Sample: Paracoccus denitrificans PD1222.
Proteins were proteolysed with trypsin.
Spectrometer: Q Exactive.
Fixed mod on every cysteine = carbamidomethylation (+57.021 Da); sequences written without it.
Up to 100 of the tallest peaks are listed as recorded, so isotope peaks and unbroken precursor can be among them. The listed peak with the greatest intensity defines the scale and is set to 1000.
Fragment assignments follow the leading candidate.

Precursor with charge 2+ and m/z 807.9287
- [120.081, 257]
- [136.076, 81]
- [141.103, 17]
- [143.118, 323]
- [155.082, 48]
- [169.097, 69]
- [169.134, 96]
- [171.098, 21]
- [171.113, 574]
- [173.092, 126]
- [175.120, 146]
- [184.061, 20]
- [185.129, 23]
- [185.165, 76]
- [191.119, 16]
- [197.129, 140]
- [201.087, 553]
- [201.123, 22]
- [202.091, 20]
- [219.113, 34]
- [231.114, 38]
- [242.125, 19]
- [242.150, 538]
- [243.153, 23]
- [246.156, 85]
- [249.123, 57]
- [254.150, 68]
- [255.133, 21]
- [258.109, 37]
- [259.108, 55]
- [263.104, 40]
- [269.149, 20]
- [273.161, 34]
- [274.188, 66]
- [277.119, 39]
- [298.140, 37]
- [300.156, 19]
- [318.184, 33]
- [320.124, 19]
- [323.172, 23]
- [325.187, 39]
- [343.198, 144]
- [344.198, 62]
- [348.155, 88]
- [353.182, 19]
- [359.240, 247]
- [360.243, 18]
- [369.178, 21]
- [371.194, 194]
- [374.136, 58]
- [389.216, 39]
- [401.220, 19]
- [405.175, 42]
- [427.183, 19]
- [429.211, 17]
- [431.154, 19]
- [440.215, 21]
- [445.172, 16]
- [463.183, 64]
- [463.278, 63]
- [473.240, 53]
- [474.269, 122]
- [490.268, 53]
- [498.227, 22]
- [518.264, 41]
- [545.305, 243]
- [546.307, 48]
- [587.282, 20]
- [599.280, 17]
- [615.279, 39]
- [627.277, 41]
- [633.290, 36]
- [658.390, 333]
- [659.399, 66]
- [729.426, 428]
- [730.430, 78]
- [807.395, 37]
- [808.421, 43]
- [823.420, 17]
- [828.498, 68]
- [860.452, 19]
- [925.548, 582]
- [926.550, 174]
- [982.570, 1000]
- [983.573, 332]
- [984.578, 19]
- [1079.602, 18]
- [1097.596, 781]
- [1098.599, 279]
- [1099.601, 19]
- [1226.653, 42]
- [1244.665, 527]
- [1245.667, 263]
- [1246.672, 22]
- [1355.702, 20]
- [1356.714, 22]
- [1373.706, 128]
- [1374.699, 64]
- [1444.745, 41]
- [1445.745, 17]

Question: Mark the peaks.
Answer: 175.120 y1, 246.156 y2, 359.240 y3, 474.269 y4, 545.305 y5, 658.390 y6, 729.426 y7, 828.498 y8, 925.548 y9, 463.278 y9++, 982.570 y10, 1097.596 y11, 1244.665 y12, 1373.706 y13, 1444.745 y14, 171.113 b2, 242.150 b3, 371.194 b4, 518.264 b5, 633.290 b6, 1226.653 y12-H2O, 1355.702 y13-H2O, 353.182 b4-H2O, 615.279 b6-H2O, 143.118 a2, 343.198 a4, 490.268 a5, 155.082 int GP, 169.134 int PV-CO, 173.092 int AE-CO, 185.129 int LA, 197.129 int PV, 201.087 int AE, 249.123 int EF-CO, 254.150 int GPV, 259.108 int EF-H2O, 263.104 int FD, 277.119 int EF, 300.156 int LAD, 320.124 int FDG, 325.187 int GPVA, 348.155 int AEF, 369.178 int DGPV, 463.183 int AEFD, 120.081 F immonium, 202.091 int AE isotope, 243.153 b3 isotope, 344.198 a4 isotope, 360.243 y3 isotope, 546.307 y5 isotope, 730.430 y7 isotope, 926.550 y9 isotope, 983.573 y10 isotope, 984.578 y10 2nd isotope, 1098.599 y11 isotope, 1099.601 y11 2nd isotope, 1245.667 y12 isotope, 1246.672 y12 2nd isotope, 1356.714 y13-H2O isotope, 1374.699 y13 isotope, 1445.745 y14 isotope

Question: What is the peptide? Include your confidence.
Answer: GLAEFDGPVALADLAR, probability 0.99

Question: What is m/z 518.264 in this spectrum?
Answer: The peak at m/z 518.264 is the ion b5, which here means the first 5 residues (GLAEF), charge 1+.

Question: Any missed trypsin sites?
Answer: No, none.